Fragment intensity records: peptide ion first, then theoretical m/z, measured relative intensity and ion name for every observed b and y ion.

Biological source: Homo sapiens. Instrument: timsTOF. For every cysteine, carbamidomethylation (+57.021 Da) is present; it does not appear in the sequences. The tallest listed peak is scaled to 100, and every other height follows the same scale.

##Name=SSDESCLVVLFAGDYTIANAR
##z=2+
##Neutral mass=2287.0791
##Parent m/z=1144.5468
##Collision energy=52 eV
mz  INTENSITY  Annotation
419.141  60  b4
431.236  96  y4
645.368  48  y6
666.204  73  b6
779.288  100  b7
808.431  53  y7
878.356  65  b8
923.458  37  y8
977.424  38  b9
980.480  68  y9
1051.517  20  y10
1090.509  71  b10
1198.585  64  y11
1311.669  66  y12
1410.738  58  y13
END

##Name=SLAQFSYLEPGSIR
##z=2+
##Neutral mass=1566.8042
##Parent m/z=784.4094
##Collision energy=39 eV
mz  INTENSITY  Annotation
400.219  18  b4
529.309  100  y5
547.287  31  b5
634.320  24  b6
658.352  21  y6
771.436  36  y7
934.499  4  y8
1021.531  15  y9
1136.562  15  b10
1168.600  18  y10
1296.658  22  y11
END

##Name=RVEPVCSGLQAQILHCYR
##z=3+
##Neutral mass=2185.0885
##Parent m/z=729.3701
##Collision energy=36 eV
mz  INTENSITY  Annotation
241.640  6  b4 2+
318.140  42  y4 2+
371.189  17  b6 2+
374.682  54  y5 2+
385.219  38  b3
431.224  64  y6 2+
443.216  35  b8 2+
482.272  77  b4
495.253  66  y7 2+
498.213  58  y3
499.758  61  b9 2+
530.771  80  y8 2+
581.341  27  b5
594.801  53  y9 2+
599.306  100  b11 2+
635.272  95  y4
651.343  83  y10 2+
719.877  53  b13 2+
723.370  40  y12 2+
741.371  71  b6
748.356  99  y5
803.385  37  y13 2+
828.403  87  b7
844.949  44  b15 2+
861.440  60  y6
885.425  68  b8
901.445  42  y15 2+
989.499  33  y7
998.509  94  b9
1060.536  37  y8
1126.567  39  b10
1188.594  47  y9
1197.604  26  b11
1301.678  23  y10
1325.663  35  b12
END

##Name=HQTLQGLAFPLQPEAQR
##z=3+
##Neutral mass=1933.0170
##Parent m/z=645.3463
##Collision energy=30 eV
mz  INTENSITY  Annotation
266.125  33  b2
333.172  63  b6 2+
367.172  22  b3
374.215  18  y3
425.233  33  b8 2+
469.756  54  y8 2+
480.257  39  b4
498.767  48  b9 2+
543.291  48  y9 2+
600.310  83  y5
608.315  55  b5
665.337  74  b6
727.891  12  y13 2+
728.369  23  y6
778.421  58  b7
841.453  64  y7
849.458  100  b8
938.505  79  y8
996.526  35  b9
1085.574  11  y9
1156.611  33  y10
END